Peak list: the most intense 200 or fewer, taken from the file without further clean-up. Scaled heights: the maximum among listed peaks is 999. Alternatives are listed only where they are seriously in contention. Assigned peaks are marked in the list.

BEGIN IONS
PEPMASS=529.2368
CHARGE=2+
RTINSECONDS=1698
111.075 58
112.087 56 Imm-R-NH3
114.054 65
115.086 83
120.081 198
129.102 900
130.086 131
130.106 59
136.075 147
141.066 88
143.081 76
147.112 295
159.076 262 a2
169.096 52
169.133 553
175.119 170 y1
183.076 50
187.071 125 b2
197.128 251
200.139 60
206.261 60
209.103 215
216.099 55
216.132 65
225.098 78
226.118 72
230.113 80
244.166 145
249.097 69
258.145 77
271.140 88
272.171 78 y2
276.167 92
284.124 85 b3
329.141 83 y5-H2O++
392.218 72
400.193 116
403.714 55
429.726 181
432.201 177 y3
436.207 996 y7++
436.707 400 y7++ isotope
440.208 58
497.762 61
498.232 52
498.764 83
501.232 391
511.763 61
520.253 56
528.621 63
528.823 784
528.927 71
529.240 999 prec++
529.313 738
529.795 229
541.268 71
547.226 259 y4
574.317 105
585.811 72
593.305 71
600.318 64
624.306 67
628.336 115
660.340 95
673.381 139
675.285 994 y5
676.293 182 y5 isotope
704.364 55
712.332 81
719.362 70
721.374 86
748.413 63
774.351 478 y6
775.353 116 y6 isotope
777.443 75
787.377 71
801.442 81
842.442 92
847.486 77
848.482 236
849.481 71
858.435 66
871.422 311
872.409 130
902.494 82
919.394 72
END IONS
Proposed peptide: DAPVQDC[+57.0215]PR
Probability correct: 0.99
Formula: C42H68N14O16S | Calculated monoisotopic mass: 1056.4658 Da | Precursor mass error: -6.4 ppm | Cleavages seen: 7 of 8 | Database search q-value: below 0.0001 | Observed mass: 1056.459 Da

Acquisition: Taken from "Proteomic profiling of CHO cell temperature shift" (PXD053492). Source organism: Cricetulus griseus. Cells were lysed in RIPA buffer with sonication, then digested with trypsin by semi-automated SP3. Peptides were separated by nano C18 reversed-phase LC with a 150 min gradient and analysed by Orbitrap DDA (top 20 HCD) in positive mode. Digest: trypsin. Fragment spectra were generated by HCD and measured on Orbitrap Eclipse.